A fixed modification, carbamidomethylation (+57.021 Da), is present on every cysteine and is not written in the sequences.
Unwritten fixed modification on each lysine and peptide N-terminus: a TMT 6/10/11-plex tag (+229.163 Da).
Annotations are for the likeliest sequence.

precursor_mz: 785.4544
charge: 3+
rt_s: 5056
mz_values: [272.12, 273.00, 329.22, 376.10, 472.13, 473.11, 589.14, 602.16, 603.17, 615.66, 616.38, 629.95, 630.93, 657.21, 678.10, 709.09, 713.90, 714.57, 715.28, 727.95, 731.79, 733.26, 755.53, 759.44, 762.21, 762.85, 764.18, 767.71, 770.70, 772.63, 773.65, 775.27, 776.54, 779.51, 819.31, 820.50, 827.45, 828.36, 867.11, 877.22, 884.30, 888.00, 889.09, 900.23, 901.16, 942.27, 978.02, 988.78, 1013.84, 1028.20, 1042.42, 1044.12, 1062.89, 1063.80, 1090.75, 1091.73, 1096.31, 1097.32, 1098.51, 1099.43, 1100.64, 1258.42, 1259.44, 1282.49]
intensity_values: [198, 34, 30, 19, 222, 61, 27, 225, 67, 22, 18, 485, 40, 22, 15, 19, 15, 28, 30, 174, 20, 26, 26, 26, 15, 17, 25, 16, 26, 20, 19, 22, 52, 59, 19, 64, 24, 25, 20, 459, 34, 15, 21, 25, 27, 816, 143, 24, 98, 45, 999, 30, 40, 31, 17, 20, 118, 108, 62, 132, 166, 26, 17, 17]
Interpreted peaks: y2 272.12, b1 329.22, y4 472.13, y4 isotope 473.11, b4 602.16, b4 isotope 603.17, b7++ 629.95, b5 715.28, precursor-H2O+++ 779.51, y12++ 820.50, y13++ 877.22, y8 900.23, b13++ 942.27, y15++ or b14++ 978.02, y16++ 1013.84, b15++ 1042.42, y10 1096.31
Ranked matches:
1. VASDIWKPVLSIDAEPR - high
Mods: only the fixed ones | Calculated mass: 2353.3411 Da | Precursor mass error: +0.1 ppm | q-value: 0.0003 | Protein: Chromosome alignment-maintaining phosphoprotein 1 (Champ1, Q8K327) | Protein's organism: Mus musculus | Neutral mass: 2353.341 Da | Order not fixed by the main ion series: A2-D4, W6-K7, P8-V9, L10-D13, A14-E15, P16-R17

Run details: organism=Mus musculus. Digestion of the proteins employed trypsin. Fragmented using CID. Fragments were measured at unit resolution, so match them within 0.5 m/z.